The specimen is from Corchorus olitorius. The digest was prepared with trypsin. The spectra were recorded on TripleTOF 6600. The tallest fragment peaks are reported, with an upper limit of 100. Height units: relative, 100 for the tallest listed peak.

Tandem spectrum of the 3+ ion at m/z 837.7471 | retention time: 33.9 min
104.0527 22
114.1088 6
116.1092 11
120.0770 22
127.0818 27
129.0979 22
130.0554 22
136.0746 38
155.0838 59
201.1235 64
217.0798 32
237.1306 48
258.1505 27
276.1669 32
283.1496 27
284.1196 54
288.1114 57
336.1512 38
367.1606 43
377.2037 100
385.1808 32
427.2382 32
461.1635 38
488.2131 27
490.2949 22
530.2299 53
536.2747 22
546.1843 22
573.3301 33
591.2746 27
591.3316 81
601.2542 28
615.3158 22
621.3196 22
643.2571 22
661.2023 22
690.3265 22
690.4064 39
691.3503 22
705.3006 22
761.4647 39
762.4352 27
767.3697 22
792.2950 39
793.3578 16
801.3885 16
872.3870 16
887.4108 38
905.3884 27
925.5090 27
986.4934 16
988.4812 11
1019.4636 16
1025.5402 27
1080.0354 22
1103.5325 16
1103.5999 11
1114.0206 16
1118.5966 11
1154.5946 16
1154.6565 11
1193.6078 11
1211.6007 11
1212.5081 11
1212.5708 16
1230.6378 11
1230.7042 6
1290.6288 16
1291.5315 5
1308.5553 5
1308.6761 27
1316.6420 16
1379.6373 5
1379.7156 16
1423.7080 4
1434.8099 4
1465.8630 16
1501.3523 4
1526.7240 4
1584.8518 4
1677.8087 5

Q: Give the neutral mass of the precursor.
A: 2510.219 Da. Working: subtract the proton mass 1.00728 from the m/z, then multiply by 3.

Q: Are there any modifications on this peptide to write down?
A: None.

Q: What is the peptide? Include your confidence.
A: ISMSEEDLLNAPGETYAVTLTEK [0.99]

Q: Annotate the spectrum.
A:
104.0527: M immonium
136.0746: Y immonium
201.1235: b2
237.1306: y4-NH3^2
258.1505: y2-H2O
284.1196: int PGE
336.1512: int TYA
377.2037: y3
490.2949: y4
530.2299: b5-H2O
573.3301: y5-H2O
591.3316: y5
690.4064: y6
761.4647: y7
792.2950: b7
887.4108: b8-H2O
905.3884: b8
1025.5402: y9
1154.5946: y10
1193.6078: y11-H2O
1211.6007: y11
1290.6288: y12-H2O
1308.6761: y12
1379.7156: y13

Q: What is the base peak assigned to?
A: m/z 377.2037, ion y3, the last 3 residues (TEK), charge 1+.

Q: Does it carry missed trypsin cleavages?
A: No site was missed.